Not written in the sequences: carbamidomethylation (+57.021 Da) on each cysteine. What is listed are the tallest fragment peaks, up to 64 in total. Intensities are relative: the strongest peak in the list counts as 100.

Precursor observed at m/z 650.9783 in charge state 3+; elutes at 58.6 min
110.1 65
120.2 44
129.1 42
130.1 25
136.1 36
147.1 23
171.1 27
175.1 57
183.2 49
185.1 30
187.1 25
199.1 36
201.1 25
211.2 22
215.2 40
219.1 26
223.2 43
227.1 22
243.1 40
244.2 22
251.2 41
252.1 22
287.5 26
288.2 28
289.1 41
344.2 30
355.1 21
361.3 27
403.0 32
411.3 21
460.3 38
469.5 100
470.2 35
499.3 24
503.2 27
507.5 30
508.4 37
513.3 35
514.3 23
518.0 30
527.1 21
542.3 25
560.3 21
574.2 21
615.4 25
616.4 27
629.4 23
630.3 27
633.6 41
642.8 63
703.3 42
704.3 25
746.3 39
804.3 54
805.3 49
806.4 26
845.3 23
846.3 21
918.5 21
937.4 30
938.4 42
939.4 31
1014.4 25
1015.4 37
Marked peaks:
110.1  immonium H
120.2  immonium F
175.1  y1
223.2  a2
251.2  b2
289.1  y2
361.3  b6 2+
460.3  b8-H2O 2+ or y11 3+
469.5  b8 2+
513.3  y4
518.0  b9 2+
574.2  b5 or b10 2+
703.3  y5
704.3  y5 isotope
804.3  y6
937.4  b8
1014.4  y8
Best candidate: HIAHDFTDPLTW[Trp->Kynurenin]SHNR
Estimated probability: 90%
Lower-ranked matches: none
Modifications: oxidation to kynurenine on W12
Formula: C86H123N27O26
Calculated monoisotopic mass: 1949.9133 Da
Precursor mass error: -0.1 ppm
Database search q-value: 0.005
Neutral mass: 1949.913 Da
Residues the ladder does not order: H1-I2, A3-F6, T7-D8, S13-H14

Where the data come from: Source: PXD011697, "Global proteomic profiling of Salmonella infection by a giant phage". Organism: Salmonella phage SPN3US. Sample details: material: cells; medium: M9CA medium with glucose. Digest: trypsin. Acquired on Orbitrap Fusion Lumos. MS2 resolution: low (0.5 m/z tolerance).